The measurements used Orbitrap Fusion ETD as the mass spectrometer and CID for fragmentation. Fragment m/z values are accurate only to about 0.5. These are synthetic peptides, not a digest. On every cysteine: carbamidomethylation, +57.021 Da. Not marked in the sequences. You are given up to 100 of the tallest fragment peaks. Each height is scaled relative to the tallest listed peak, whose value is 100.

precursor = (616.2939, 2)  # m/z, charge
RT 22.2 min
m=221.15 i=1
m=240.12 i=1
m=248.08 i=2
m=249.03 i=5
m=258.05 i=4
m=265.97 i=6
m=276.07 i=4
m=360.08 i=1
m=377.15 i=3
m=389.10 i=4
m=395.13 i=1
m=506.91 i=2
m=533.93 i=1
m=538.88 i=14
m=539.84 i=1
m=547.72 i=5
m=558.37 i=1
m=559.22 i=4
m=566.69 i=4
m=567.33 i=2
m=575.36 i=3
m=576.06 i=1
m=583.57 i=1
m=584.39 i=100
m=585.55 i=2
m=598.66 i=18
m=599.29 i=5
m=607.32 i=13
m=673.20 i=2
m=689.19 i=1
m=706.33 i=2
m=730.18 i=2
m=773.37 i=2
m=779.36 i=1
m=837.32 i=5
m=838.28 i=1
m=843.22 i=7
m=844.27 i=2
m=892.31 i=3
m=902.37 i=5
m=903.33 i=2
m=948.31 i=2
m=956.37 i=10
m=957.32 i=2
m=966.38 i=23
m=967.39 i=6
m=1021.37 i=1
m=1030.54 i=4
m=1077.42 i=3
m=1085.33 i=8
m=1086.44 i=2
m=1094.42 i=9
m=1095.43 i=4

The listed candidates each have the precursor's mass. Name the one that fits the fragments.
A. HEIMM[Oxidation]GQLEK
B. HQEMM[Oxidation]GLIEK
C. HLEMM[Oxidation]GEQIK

Answer: B
Matched b and y ions per candidate: 7 for A, 15 for B and 4 for C.

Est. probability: 0.95
Fragment matches: 249.03 b2-NH3+ | 258.05 y2-H2O+ | 265.97 b2+ | 276.07 y2+ | 377.15 b3-H2O+ | 389.10 y3+ | 538.88 y9-H2O++ | 547.72 y9++ | 559.22 y5+ | 607.32 parent-H2O++ | 706.33 y6+ | 730.18 b6+ | 837.32 y7+ | 838.28 y7+ isotope | 843.22 b7+ | 844.27 b7+ isotope | 956.37 b8+ | 957.32 b8+ isotope | 966.38 y8+ | 967.39 y8+ isotope | 1077.42 y9-NH3+ | 1085.33 b9+ | 1086.44 b9+ isotope | 1094.42 y9+ | 1095.43 y9+ isotope